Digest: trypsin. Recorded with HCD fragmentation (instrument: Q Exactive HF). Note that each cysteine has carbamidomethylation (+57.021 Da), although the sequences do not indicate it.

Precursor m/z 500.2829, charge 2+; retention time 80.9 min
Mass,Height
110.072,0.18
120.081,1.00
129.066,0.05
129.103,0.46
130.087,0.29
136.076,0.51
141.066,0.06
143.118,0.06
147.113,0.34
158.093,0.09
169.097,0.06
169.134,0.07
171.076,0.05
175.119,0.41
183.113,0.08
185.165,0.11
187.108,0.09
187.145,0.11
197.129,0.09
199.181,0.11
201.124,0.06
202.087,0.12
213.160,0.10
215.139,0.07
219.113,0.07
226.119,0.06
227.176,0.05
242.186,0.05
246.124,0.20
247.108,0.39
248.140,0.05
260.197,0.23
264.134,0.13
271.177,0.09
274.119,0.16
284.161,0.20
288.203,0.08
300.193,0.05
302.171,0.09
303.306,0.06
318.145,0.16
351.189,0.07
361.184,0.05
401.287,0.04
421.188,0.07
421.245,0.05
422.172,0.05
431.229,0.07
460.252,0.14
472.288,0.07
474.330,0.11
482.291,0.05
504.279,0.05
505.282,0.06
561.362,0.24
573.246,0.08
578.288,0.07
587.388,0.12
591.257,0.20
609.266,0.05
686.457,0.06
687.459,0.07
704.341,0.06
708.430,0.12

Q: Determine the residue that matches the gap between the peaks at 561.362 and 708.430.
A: The spacing comes out at 147.068. That corresponds to phenylalanine (F), residue mass 147.068.

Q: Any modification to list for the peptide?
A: No modification to report.

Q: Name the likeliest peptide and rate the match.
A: QYFSTLIK - confident, 99%

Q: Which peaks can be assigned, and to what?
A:
m/z 147.113: y1
m/z 260.197: y2
m/z 474.330: y4
m/z 561.362: y5
m/z 708.430: y6
m/z 129.103: y1-18
m/z 130.087: y1-17
m/z 242.186: y2-18
m/z 274.119: b2-18
m/z 421.188: b3-18
m/z 422.172: b3-17
m/z 609.266: b5-18
m/z 264.134: a2
m/z 284.161: internal-STL-18
m/z 302.171: internal-STL
m/z 120.081: imm(F)
m/z 136.076: imm(Y)